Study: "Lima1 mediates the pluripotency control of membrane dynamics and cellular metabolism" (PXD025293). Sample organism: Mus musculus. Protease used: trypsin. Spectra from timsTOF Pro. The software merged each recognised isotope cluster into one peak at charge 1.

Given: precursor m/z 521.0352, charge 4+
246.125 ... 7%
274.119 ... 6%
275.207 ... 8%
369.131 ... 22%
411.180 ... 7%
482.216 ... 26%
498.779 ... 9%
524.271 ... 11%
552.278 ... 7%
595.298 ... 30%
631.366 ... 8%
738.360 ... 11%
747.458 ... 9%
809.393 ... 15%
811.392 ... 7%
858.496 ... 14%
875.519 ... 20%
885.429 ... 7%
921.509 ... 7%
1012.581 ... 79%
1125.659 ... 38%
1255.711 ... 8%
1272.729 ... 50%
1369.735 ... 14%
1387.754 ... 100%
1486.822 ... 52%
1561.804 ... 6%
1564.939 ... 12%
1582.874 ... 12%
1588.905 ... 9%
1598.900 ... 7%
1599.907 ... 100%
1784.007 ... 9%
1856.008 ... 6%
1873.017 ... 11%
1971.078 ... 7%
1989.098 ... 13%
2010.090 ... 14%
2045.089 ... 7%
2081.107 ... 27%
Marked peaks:
y6: 747.458
y7 +Q: 875.519
y8 +H: 1012.581
y9 +L: 1125.659
y10 +F: 1272.729
y11 +D: 1387.754
y12 +V: 1486.822
y13 +L: 1599.907
y15 +C[Carbamidomethyl]L: 1873.017
y16 +H: 2010.090
b3 +AHC[Carbamidomethyl]: 369.131
b4 +L: 482.216
b5 +L: 595.298
b7 +VD: 809.393
y5-17: 631.366
y7-17: 858.496
y10-17: 1255.711
y11-18: 1369.735
y13-17: 1582.874
y15-17: 1856.008
precursor: 2081.107
internal C[Carbamidomethyl]L-28: 246.125
internal C[Carbamidomethyl]L: 274.119
internal HC[Carbamidomethyl]L: 411.180
Proposed peptides: {"AHC[Carbamidomethyl]LLVDFLHQVGLFRR": "high, 99%"}
Precursor mass error: -1.7 ppm
Explained intensity: 83%
Backbone bonds with an ion: 11 of 16
Source protein: Nuclear pore complex protein Nup133 (Nup133, Q8R0G9)
Residues: 606-622
Observed mass: 2080.112 Da